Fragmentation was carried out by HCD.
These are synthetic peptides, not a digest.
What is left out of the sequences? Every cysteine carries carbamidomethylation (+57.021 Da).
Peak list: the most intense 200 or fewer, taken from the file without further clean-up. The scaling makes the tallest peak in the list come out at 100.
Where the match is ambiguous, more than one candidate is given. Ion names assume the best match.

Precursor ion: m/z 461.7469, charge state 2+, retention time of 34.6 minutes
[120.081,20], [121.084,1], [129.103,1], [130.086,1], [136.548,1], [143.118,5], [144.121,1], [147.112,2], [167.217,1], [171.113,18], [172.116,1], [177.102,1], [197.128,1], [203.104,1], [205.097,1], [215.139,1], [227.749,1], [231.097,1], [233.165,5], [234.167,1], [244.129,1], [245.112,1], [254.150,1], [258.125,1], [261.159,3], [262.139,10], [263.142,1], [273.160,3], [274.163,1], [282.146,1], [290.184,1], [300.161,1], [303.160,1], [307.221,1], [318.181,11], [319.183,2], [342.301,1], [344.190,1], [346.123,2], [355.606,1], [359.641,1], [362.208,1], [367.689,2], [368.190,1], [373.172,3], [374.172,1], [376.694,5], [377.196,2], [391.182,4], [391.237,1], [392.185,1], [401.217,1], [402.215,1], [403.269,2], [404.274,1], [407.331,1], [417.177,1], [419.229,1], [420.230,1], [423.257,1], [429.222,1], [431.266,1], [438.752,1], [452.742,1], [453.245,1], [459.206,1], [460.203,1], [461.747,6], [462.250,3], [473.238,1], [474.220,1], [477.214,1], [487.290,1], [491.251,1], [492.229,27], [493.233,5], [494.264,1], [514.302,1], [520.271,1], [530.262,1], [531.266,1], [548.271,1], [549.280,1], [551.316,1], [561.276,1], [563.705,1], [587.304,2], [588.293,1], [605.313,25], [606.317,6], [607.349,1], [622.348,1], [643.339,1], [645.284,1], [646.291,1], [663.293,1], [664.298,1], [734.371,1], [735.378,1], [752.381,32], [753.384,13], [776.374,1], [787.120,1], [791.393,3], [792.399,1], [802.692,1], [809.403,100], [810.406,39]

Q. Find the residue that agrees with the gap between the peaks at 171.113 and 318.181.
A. Gap 147.068: phenylalanine (F), residue mass 147.068.

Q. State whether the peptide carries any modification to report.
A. The answer is no.

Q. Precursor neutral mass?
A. Using (m/z − 1.00728) × 2, the mass is 921.479 Da.

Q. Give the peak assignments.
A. 120.081 F immonium | 121.084 F immonium isotope | 129.103 y1-H2O | 130.086 y1-NH3 | 143.118 a2 | 144.121 a2 isotope | 147.112 y1 | 171.113 b2 | 172.116 b2 isotope | 177.102 int GF-CO | 197.128 int LT-H2O | 203.104 int TE-CO | 205.097 int GF | 215.139 int LT | 231.097 int TE | 233.165 int FL-CO | 234.167 int FL-CO isotope | 244.129 y2-H2O | 245.112 y2-NH3 | 261.159 int FL | 262.139 y2 | 263.142 y2 isotope | 290.184 a3 | 303.160 y5++ | 318.181 b3 | 319.183 b3 isotope | 346.123 int TED | 362.208 int FLT | 367.689 y6-H2O++ | 368.190 y6-H2O++ isotope | 373.172 y3-H2O | 374.172 y3-H2O isotope | 376.694 y6++ | 377.196 y6++ isotope | 391.182 y3 | 392.185 y3 isotope | 403.269 a4 | 404.274 a4 isotope | 419.229 int GFLT | 420.230 int GFLT isotope | 431.266 b4 | 452.742 precursor-H2O++ | 453.245 precursor-H2O++ isotope | 459.206 int LTED | 461.747 precursor++ | 462.250 precursor++ isotope | 474.220 y4-H2O | 491.251 int FLTE | 492.229 y4 | 493.233 y4 isotope | 514.302 b5-H2O | 587.304 y5-H2O | 588.293 y5-NH3 | 605.313 y5 | 606.317 y5 isotope | 643.339 b6-H2O | 734.371 y6-H2O | 735.378 y6-H2O isotope | 752.381 y6 | 753.384 y6 isotope | 776.374 b7 | 791.393 y7-H2O | 792.399 y7-H2O isotope | 809.403 y7 | 810.406 y7 isotope

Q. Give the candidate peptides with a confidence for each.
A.
1. IGFLTEDK (confident, 99%)

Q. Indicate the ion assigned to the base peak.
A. For m/z 809.403, the assignment is y7: the last 7 residues (GFLTEDK), charge 1+.

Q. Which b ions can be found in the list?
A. b2, b3, b4 and b7.

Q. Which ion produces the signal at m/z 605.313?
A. That's y5 at m/z 605.313, in other words the last 5 residues (LTEDK), charge 1+.